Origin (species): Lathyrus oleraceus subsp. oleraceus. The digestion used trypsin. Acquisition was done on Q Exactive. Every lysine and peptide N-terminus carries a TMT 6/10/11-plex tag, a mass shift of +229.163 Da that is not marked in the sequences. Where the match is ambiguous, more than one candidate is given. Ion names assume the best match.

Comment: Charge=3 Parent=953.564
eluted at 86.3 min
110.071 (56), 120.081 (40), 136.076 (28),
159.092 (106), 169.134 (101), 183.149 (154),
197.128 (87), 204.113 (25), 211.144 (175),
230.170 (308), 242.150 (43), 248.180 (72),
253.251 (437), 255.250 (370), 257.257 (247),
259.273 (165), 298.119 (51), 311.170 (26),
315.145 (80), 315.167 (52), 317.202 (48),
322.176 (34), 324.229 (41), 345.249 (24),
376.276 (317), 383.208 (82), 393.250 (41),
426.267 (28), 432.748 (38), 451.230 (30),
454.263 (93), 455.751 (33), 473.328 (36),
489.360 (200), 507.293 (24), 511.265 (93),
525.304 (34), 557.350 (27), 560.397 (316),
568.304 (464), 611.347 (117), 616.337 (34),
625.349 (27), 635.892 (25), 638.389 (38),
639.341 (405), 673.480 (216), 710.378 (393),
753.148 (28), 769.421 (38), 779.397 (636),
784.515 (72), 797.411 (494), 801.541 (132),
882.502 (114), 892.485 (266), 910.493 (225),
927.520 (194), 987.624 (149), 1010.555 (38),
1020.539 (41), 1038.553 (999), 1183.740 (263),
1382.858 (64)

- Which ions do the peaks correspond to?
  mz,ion
376.276,y1 +K
489.360,y2 +L
560.397,y3 +A
673.480,y4 +L
801.541,y5 +Q
987.624,y6 +W
1183.740,y8 +PV
317.202,b1 +S
454.263,b2 +H
568.304,b3 +N
639.341,b4 +A
710.378,b5 +A
797.411,b6 +S
910.493,b7 +L
455.751,b7^2
1038.553,b8 +Q
784.515,y5-NH3
311.170,b4-H2O^2
779.397,b6-H2O
892.485,b7-H2O
1020.539,b8-H2O
511.265,b8-NH3^2
616.337,b10-NH3^2
927.520,b16-H2O^2
426.267,a2
611.347,a4
769.421,a6
882.502,a7
1010.555,a8
169.134,PV-CO internal
183.149,PL-CO internal
197.128,PV internal
211.144,PL internal
242.150,LQ internal
315.145,WQ internal
315.167,LSN internal
324.229,PLL internal
383.208,PVW internal
525.304,PLLSN internal
638.389,PLLSNL internal
110.071,Imm-H
159.092,Imm-W
230.170,whole tag

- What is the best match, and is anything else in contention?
  SHNAASLQPLLSNLPVWQLALK
Estimated confidence: 0.99
Close rivals: none found

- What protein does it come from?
  Class IV aminotransferase (KIW84_065631, A0A9D4WF87, Pisum sativum), residues 86 to 107.

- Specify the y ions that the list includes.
  y1, y2, y3, y4, y5, y6 and y8.

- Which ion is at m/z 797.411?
  The signal at m/z 797.411 is annotated b6: the first 6 residues (SHNAAS), charge 1+.